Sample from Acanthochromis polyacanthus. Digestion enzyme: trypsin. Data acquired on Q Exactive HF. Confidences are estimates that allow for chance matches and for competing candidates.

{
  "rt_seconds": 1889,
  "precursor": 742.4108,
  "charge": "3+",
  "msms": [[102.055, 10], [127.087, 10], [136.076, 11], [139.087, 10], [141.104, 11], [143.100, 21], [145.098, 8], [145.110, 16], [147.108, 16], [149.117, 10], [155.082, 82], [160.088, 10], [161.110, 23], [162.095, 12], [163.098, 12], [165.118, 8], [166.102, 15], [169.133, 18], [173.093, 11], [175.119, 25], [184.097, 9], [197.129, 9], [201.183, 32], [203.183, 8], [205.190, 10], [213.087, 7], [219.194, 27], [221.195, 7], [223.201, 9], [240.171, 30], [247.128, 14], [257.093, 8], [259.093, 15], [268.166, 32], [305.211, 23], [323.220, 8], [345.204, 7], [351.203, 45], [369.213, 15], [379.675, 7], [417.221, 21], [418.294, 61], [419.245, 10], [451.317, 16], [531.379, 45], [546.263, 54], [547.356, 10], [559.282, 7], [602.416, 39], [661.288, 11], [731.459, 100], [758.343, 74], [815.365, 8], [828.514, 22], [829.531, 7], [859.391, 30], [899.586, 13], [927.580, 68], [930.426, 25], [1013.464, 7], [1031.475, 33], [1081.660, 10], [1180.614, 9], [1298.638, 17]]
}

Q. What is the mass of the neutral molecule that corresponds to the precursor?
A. 2224.211 Da, from (m/z − 1.00728) × 3.

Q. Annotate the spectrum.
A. imm E (102.06) | int(PG-CO) (127.09) | int(TA-CO) (145.10) | int(PG) (155.08) | int(PV-CO) (169.13) | int(TA) (173.09) | y1 (175.12) | int(PV) (197.13) | int(PD) (213.09) | int(PGI) (268.17) | tag ion (305.21) | int(PVPG) (351.20) | int(PGIT) (369.21) | y7²⁺ (379.68) | y4 (417.22) | b1 (418.29) | b2 (531.38) | y5 (546.26) | b3 (602.42) | y6 (661.29) | b4 (731.46) | y7 (758.34) | b5 (828.51) | y8 (859.39) | a6 (899.59) | b6 (927.58) | y9 (930.43) | y10-H2O (1013.46) | y10 (1031.48) | b8 (1081.66) | y13 (1298.64)

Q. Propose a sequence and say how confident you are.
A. (itraq8)-LLAEPVPGITATPDEGNAR
Est. probability: 90%

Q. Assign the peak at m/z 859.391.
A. The ion y8 gives the peak at m/z 859.391; it corresponds to the last 8 residues (TPDEGNAR), charge 1+.

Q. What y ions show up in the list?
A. y1, y4, y5, y6, y7, y8, y9, y10 and y13.

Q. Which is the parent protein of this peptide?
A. Ubiquitin-conjugating enzyme E2 N-like (A0A3Q1F3Q2), residues 15 to 33.

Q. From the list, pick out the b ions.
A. b1, b2, b3, b4, b5, b6 and b8.